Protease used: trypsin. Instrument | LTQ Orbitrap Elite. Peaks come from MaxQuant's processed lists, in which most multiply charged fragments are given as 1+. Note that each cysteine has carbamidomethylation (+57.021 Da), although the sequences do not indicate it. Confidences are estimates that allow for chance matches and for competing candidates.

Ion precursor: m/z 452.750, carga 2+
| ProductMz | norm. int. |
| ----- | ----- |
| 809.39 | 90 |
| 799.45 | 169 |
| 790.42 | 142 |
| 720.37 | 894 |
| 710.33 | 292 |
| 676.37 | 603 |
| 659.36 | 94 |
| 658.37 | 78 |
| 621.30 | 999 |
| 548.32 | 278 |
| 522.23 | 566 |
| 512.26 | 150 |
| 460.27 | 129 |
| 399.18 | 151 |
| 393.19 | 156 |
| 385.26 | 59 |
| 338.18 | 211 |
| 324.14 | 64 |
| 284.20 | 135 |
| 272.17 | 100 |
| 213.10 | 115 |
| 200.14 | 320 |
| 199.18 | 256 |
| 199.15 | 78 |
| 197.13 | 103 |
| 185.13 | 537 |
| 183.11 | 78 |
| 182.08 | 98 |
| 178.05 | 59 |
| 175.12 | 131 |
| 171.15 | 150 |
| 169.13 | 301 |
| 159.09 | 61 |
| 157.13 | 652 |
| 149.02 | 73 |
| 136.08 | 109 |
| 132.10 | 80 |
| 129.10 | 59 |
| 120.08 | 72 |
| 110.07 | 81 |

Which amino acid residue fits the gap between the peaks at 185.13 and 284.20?
The residue mass of valine (V) is 99.07, which matches the gap of 99.07.

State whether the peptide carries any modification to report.
No reportable modification.

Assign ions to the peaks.
175.12 (y1 +R); 393.19 (y3 +MS); 522.23 (y4 +E); 621.30 (y5 +V); 720.37 (y6 +V); 185.13 (b2 +AL); 284.20 (b3 +V); 157.13 (a2); 171.15 (int. VV-CO); 199.15 (int. VV)

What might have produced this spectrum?
ALVVEMSR 0.99

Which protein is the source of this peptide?
RNA-binding protein 14 (RBM14, Q96PK6), residues 65 to 72.